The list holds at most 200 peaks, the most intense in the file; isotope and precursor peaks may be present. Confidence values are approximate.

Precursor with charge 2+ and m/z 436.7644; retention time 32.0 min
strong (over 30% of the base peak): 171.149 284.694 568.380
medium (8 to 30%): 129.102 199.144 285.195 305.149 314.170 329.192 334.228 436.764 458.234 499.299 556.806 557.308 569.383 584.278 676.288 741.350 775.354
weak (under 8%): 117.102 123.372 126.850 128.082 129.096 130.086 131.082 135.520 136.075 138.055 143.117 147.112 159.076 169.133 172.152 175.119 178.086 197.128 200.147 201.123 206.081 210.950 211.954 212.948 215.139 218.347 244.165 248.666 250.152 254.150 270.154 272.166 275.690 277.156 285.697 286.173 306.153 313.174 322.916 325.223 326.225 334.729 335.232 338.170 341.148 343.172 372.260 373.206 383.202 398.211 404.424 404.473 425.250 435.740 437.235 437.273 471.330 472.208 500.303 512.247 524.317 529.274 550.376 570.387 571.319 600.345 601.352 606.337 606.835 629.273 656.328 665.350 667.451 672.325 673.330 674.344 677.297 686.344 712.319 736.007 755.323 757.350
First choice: (+42.01)-YVPVKPK
Posterior probability: 0.99
Close rivals: none found
Calculated monoisotopic mass: 871.5167 Da; Explained intensity: 44%; Protein's organism: Homo sapiens; Measured neutral mass: 871.514 Da
Peak identities:
  129.10 y1-H2O+
  130.09 y1-NH3+
  136.08 immonium Y
  147.11 y1+
  178.09 a1+
  206.08 b1+
  244.17 y2+
  277.16 a2+
  284.69 y5++
  285.20 y5++ 13C
  285.70 y5++ 13C2
  305.15 b2+
  306.15 b2+ 13C
  325.22 internal-PVK
  326.23 internal-PVK 13C
  334.23 y6++
  334.73 y6++ 13C
  335.23 y6++ 13C2
  372.26 y3+
  436.76 parent++
  471.33 y4+
  568.38 y5+
  569.38 y5+ 13C
  570.39 y5+ 13C2
  667.45 y6+

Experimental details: Biological source: Homo sapiens. The proteins had been digested by trypsin. Fragmentation by HCD.